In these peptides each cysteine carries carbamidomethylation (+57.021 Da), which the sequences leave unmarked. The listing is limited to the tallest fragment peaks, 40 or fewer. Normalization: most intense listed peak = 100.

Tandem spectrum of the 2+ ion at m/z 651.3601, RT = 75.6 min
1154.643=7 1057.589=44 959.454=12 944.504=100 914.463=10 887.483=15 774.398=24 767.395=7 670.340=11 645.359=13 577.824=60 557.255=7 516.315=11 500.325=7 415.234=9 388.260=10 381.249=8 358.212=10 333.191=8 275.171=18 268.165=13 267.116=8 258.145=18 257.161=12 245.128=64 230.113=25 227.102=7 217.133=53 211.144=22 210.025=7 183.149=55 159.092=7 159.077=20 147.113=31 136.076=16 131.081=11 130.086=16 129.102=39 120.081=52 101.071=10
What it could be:
1. FPIGLEEQIQK (prob. 0.99)
PTMs: none
Molecular formula: C60H96N14O18
Calculated mass: 1300.7027 Da
Error: +2.3 ppm
Intensity explained: 83%
Observed mass: 1300.706 Da
Residues whose order the peaks leave open: none
Peak annotations: 101.071 (imm Q), 120.081 (imm F), 129.102 (y1-H2O), 130.086 (y1-NH3), 147.113 (y1), 183.149 (internal PI-CO), 211.144 (internal PI), 217.133 (a2), 245.128 (b2), 257.161 (y2-H2O), 258.145 (y2-NH3), 268.165 (internal PIG), 275.171 (y2), 358.212 (b3), 381.249 (internal PIGL), 388.260 (y3), 415.234 (b4), 516.315 (y4), 577.824 (y10²⁺), 645.359 (y5), 774.398 (y6), 887.483 (y7), 914.463 (b8), 944.504 (y8), 1057.589 (y9), 1154.643 (y10)

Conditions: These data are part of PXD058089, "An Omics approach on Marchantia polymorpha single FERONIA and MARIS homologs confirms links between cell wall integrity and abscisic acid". This one is from Marchantia polymorpha. Recorded for this sample: run type: fraction series; material: thallus with rhizoids; pooled conditions: Tak-1, Tak-2, Mpfer-1, Mpmri-1; extract: strong cation exchange fractionation; fraction: SCX fraction 8. Digestion enzyme: trypsin. MS2 spectra: HCD, acquired on Q Exactive Plus.